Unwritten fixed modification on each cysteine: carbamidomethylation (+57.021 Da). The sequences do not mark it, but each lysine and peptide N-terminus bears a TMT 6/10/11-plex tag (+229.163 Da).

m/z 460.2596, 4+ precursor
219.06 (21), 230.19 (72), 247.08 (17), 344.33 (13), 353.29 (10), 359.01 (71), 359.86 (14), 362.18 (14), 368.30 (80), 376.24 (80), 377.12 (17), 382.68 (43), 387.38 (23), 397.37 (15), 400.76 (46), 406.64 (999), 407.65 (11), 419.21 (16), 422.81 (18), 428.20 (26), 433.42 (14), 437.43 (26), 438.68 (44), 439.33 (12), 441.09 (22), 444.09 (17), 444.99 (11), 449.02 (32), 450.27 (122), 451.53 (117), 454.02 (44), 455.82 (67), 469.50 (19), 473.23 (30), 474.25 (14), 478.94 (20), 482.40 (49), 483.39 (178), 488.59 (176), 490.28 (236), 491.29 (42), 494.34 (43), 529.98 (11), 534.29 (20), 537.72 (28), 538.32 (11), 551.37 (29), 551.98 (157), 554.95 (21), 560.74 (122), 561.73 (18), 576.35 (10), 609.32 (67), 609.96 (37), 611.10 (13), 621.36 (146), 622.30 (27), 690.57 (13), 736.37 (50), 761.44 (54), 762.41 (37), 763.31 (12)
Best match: KYSQHDMNK, 99%
Mods: only the fixed ones | Chemical formula: C72[13C]12H135N18[15N]3O22S | Precursor mass error: -1.7 ppm | Cleavages seen: 5 of 8 | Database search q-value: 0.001 | Organism: Rattus norvegicus | Residues the ladder does not order: K1-Q4
Annotation:
376.24: y1
490.28: y2
621.36: y3
736.37: y4
437.43: y5++
483.39: b4++
551.98: b5++
609.32: b6++
406.64: b6+++
450.27: b7+++
488.59: b8+++
473.23: y2-NH3
377.12: y1 isotope
491.29: y2 isotope
622.30: y3 isotope

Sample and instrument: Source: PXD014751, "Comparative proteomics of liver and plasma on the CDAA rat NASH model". The sample was obtained from Rattus norvegicus. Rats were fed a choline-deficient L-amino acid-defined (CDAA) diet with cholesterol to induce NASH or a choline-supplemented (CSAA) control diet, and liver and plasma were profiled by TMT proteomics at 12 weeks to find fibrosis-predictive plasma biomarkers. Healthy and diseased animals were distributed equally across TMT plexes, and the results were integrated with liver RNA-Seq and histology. Sample conditions: strain: Han Wistar (RjHan:WI); time: 12 weeks on diet; diet: CDAA and CSAA animals mixed in one TMT plex. Enzyme: trypsin. The fragmentation method was CID, and the measurements were made on Orbitrap Fusion Lumos. MS2 resolution: low (0.5 m/z tolerance).